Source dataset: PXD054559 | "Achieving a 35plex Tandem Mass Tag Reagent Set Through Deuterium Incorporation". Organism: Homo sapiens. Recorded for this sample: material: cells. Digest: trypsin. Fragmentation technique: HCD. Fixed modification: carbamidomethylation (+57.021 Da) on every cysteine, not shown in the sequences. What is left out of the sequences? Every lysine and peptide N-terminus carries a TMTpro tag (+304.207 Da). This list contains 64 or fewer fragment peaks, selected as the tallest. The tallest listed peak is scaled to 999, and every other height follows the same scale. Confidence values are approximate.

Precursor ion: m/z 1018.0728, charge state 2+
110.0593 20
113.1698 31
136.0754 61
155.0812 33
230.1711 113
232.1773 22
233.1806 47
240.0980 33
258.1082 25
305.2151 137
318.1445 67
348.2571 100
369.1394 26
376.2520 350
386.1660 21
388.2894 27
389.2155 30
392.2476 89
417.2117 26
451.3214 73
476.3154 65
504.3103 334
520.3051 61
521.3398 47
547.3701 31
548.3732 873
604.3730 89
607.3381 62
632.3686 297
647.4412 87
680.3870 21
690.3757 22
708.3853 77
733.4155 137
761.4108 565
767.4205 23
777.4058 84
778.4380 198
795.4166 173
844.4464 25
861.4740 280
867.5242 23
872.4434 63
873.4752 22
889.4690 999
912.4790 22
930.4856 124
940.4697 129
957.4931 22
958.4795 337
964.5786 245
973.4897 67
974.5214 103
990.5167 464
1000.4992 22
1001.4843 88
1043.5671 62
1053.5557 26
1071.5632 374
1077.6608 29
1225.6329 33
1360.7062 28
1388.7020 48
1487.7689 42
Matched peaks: 548.3732 is y2; 1071.5632 is b7; 958.4795 is b6; 964.5786 is y6; 795.4166 is b5; 305.2151 is intact tag; 940.4697 is b6-H2O; 930.4856 is a6; 392.2476 is b1; 647.4412 is y3; 777.4058 is b5-H2O; 708.3853 is b4; 451.3214 is y1; 318.1445 is PGY internal; 607.3381 is b3; 1043.5671 is a7; 136.0754 is imm Y; 520.3051 is b2; 1388.7020 is b10; 1487.7689 is b11; 1225.6329 is b9; 1077.6608 is y7; 1360.7062 is a10; 417.2117 is PGYV internal; 1053.5557 is b7-H2O; 867.5242 is y5; 767.4205 is a5; 690.3757 is b4-H2O; 680.3870 is a4
Sequence: SQSTSYLPGYVPK
Probability: 0.99
Could also be: -
PTMs: only the fixed ones
Mass error: +1.4 ppm
Explained intensity: 42%
Bond coverage: 12 of 12
Protein: Large ribosomal subunit protein bL21m (MRPL21, Q7Z2W9)
Position in protein: 41-53
Cleavage: one end was not made by the enzyme